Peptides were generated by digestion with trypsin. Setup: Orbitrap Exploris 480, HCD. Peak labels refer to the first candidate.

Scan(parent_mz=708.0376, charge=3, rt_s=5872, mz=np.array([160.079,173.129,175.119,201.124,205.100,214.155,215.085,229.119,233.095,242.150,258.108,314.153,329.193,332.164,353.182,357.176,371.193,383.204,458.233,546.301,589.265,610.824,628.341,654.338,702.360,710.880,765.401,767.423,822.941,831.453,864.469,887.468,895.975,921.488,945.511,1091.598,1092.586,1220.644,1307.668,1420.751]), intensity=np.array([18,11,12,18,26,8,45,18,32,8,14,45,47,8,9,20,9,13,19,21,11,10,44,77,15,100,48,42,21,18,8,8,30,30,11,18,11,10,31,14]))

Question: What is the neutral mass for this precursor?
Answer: Computed: 2121.091 Da. Method: (m/z − 1.00728) × 3.

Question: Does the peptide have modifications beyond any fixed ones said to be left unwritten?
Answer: None to report.

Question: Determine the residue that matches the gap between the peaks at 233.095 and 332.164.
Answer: The residue matching the gap of 99.069 is valine (V), residue mass 99.068.

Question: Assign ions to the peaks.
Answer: 173.129: internal-TV-CO, 175.119: y1, 201.124: internal-TV, 205.100: a2, 214.155: internal-QI-CO, 215.085: b2-H2O, 229.119: internal-VE, 233.095: b2, 242.150: internal-QI, 258.108: internal-EQ, 314.153: b3-H2O, 329.193: y3, 332.164: b3, 353.182: internal-EQI-H2O, 357.176: internal-VEQ, 371.193: internal-EQI, 383.204: y7^2+, 458.233: y4, 546.301: y11^2+, 589.265: b5, 610.824: y12^2+, 628.341: y6, 654.338: y13^2+, 710.880: y14^2+, 765.401: y7, 767.423: y15^2+, 822.941: y16-NH3^2+, 831.453: y16^2+, 864.469: y8, 887.468: y17-NH3^2+, 895.975: y17^2+, 921.488: y9, 945.511: y18^2+, 1091.598: y11, 1220.644: y12, 1307.668: y13, 1420.751: y14

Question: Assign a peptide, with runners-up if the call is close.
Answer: {"MTVEQIISEGLGVHGIEPGR": "very high"}